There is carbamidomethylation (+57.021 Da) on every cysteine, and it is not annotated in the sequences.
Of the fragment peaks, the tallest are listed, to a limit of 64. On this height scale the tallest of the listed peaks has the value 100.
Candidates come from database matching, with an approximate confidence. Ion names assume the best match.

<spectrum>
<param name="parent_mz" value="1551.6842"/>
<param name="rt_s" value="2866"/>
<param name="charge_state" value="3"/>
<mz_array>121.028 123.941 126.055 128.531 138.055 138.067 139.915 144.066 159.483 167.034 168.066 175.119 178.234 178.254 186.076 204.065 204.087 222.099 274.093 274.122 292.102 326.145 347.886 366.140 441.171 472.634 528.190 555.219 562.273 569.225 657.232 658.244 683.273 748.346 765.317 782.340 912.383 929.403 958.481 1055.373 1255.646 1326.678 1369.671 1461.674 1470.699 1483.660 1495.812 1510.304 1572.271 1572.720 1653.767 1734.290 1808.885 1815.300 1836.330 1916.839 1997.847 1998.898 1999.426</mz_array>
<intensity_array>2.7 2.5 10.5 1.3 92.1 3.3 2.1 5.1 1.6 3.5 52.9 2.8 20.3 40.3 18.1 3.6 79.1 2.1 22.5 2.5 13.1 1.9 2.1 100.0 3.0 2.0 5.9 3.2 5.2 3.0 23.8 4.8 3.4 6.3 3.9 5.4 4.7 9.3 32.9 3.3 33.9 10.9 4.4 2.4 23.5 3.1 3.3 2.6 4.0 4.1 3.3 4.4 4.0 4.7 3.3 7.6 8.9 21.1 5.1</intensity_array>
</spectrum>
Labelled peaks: 175.12: y1; 562.27: y5; 748.35: y6; 958.48: y8; 1255.65: y11; 1326.68: y12; 326.15: b3; 555.22: b5; 683.27: b6; 782.34: b7; 929.40: b8; 765.32: b7-NH3; 912.38: b8-NH3; 138.06: oxonium HexNAc fragment; 144.07: oxonium HexNAc fragment; 168.07: oxonium HexNAc-2H2O; 186.08: oxonium HexNAc-H2O; 204.09: oxonium HexNAc; 274.09: oxonium NeuAc-H2O; 292.10: oxonium NeuAc; 366.14: oxonium HexHexNAc; 528.19: oxonium Hex2HexNAc; 657.23: oxonium HexHexNAcNeuAc; 1470.70: Y1++; 1572.27: Y2++; 1734.29: Y4++; 441.17: internal PNND; 569.23: internal PNNDQ
ID: NPNNDQVFPN(+1913.68)GTLAPSIPIWGGSWR at M+2
Assignment confidence: 90%
Close rivals: nothing close
Cleavages seen: 11 of 24; Protein match: IgGFc-binding protein (FCGBP, Q9Y6R7); Organism: Homo sapiens

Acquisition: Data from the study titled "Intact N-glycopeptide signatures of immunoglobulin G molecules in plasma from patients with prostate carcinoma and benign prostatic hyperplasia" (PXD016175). Organism: Homo sapiens. Conditions of this sample: material: blood plasma, purified IgG; clinical group: prostate carcinoma; extract: HILIC N-glycopeptide enrichment. For digestion, trypsin was used. Fragmentation by HCD; spectra measured on Orbitrap Fusion Lumos.